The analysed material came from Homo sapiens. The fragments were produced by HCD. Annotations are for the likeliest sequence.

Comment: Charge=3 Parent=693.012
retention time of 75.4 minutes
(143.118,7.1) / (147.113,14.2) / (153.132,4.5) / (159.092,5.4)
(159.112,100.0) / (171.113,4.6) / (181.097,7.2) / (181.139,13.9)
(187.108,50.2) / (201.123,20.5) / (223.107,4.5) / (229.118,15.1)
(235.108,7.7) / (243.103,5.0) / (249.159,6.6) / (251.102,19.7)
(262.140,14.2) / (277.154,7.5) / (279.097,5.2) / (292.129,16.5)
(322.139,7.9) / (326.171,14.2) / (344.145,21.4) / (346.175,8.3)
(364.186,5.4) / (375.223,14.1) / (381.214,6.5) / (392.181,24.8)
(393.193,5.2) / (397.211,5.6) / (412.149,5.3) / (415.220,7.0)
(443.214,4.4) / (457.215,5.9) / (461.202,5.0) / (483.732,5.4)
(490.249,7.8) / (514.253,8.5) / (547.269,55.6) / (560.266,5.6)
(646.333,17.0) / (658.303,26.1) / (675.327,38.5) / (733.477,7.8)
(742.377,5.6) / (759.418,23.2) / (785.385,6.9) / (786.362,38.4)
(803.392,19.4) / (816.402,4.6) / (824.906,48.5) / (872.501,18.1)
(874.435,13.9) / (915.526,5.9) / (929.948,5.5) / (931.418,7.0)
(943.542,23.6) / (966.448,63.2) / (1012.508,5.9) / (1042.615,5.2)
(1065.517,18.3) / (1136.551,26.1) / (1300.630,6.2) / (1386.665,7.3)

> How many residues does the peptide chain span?
Number of residues: 18.

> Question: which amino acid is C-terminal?
It is lysine (K).

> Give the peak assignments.
143.118,int(AV-28)
147.113,y1
159.112,a2
171.113,int(AV)
187.108,b2
201.123,int(LS)
223.107,int(SY-28)
229.118,int(LD)
235.108,int(YA)
249.159,int(YL-28)
251.102,int(SY)
262.140,y2
277.154,int(YL)
279.097,int(DY)
292.129,int(YQ)
322.139,int(SYA)
344.145,int(DLD)
346.175,int(YLS-18)
364.186,int(YLS)
375.223,y3
392.181,int(LDY)
393.193,y7-18^2
397.211,b4-18
415.220,b4
483.732,y8^2
490.249,y4
547.269,y5
560.266,b5-18
658.303,y6-17
675.327,y6
785.385,y7-18
786.362,y7-17
803.392,y7
966.448,y8
1012.508,b9
1065.517,y9
1136.551,y10
1386.665,y12

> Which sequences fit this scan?
1. SVLDYLSYAVYQQGDLDK - secure

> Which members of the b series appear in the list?
b2, b4 and b9.

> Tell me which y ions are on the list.
y1, y2, y3, y4, y5, y6, y7, y8, y9, y10 and y12.